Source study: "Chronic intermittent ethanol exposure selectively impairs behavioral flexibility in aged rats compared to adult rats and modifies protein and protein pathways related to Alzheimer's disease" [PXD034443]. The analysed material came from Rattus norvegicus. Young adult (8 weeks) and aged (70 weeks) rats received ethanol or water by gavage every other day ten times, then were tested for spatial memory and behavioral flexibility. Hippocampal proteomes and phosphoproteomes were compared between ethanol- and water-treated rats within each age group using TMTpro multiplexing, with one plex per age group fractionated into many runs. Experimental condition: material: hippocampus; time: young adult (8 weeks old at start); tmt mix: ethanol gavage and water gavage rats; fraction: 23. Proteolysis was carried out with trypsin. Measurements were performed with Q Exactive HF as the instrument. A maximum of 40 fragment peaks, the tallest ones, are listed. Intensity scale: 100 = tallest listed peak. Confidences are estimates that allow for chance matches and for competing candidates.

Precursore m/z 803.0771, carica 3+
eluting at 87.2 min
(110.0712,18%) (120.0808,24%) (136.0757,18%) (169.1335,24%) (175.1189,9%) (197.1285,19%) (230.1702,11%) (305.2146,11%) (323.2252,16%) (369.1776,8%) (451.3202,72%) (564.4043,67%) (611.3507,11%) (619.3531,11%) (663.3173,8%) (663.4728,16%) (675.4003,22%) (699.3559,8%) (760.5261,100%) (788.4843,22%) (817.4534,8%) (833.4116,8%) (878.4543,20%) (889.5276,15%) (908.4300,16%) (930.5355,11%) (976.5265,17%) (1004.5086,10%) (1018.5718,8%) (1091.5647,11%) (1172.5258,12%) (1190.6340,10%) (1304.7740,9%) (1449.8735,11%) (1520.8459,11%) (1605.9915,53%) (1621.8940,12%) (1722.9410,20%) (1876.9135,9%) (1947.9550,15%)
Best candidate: VVDTFQDYFGVC[Carbamidomethyl]SEPVIK[TMTpro]
Match confidence: strong
Not ruled out: none in contention
Modified residues: carbamidomethylation on C12 and a TMTpro tag on K18; Protein match: AP-3 complex subunit mu-2 (Ap3m2, P53678); Protein's organism: Rattus norvegicus; Order taken from the database: V1-G10, V11-E14
Fragment ions: [(451.3202, "y(1)"), (564.4043, "y(2)"), (663.4728, "y(3)"), (760.5261, "y(4)"), (1172.5258, "b(10)"), (120.0808, "imm. F"), (136.0757, "imm. Y"), (305.2146, "cleaved tag")]